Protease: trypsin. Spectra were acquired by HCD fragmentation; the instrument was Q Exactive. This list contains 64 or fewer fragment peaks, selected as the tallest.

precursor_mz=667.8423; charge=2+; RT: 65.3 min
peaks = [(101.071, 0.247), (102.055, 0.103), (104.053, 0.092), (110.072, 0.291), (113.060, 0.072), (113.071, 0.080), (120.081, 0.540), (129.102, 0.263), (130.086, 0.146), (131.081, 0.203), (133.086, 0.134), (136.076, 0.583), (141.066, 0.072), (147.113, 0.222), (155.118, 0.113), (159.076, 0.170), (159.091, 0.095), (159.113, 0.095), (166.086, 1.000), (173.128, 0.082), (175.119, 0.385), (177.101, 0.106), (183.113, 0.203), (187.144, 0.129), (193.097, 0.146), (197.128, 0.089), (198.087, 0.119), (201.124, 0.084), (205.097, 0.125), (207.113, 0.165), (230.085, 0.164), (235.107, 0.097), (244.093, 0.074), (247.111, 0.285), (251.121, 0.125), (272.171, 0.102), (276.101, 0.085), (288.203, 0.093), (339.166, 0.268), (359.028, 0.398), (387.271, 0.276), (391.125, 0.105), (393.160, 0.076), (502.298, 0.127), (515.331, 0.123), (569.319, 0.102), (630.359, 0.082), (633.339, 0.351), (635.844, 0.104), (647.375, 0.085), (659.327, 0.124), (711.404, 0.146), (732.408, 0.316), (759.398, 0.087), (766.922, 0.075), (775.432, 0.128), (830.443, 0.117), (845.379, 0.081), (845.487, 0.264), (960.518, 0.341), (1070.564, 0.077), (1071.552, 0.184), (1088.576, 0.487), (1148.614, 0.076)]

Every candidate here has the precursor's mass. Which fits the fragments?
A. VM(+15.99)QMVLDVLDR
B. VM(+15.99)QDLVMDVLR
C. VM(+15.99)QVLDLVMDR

B (VM(+15.99)QDLVMDVLR). Matched fragment ions of the b and y series: 5 for A, 10 for B and 5 for C.

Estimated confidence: 99%
Peak annotations:
mz,ion
101.07,imm(Q)
104.05,imm(M)
175.12,y1+
183.11,b2-CH4SO+
247.11,b2+
288.20,y2+
387.27,y3+
391.13,internal M(+15.99)QD
502.30,y4+
633.34,y5+
635.84,prec-CH4SO++
659.33,prec-NH3++
732.41,y6+
845.49,y7+
960.52,y8+
1070.56,y9-H2O+
1071.55,y9-NH3+
1088.58,y9+